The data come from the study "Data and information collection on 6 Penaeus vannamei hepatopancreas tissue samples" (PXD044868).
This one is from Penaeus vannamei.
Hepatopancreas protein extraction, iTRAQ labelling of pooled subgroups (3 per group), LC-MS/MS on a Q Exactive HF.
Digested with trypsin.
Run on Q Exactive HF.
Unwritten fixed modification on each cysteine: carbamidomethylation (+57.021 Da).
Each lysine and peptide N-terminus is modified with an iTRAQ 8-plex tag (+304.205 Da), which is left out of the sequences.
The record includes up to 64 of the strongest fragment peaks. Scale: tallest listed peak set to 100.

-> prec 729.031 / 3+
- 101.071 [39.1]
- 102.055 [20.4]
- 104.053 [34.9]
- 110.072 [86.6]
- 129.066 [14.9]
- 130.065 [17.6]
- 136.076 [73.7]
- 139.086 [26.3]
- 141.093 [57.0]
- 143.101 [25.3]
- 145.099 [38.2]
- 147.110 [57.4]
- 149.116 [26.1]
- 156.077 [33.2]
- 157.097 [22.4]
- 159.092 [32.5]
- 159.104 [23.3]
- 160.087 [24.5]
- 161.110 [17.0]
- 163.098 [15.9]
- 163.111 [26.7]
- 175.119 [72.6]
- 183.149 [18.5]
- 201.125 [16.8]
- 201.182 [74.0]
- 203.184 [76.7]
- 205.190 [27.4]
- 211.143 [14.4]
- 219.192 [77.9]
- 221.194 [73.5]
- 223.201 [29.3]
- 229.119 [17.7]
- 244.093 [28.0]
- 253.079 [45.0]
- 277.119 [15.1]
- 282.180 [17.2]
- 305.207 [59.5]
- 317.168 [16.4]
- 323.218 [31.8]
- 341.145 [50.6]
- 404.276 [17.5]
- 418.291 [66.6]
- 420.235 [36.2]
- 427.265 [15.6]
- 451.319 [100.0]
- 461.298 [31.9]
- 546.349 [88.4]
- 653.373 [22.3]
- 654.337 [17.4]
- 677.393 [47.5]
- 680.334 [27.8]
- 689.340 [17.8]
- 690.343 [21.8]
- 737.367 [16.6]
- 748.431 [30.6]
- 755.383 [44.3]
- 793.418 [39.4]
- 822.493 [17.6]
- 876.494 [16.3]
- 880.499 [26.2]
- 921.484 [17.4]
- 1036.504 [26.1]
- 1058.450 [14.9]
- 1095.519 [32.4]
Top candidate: LQMAQSDAN[Deamidated]QINN[Deamidated]LYR (more likely than not, 65%); alternatively LQMAQSDAN[Deamidated]QIN[Deamidated]NLYR (less likely, 30%)
Labelled peaks (first sequence):
y1	175.119
y5	680.334
y6	793.418
y7	921.484
y8	1036.504
b1	418.291
b2	546.349
b3	677.393
b4	748.431
b5	876.494
immonium Q	101.071
immonium M	104.053
immonium Y	136.076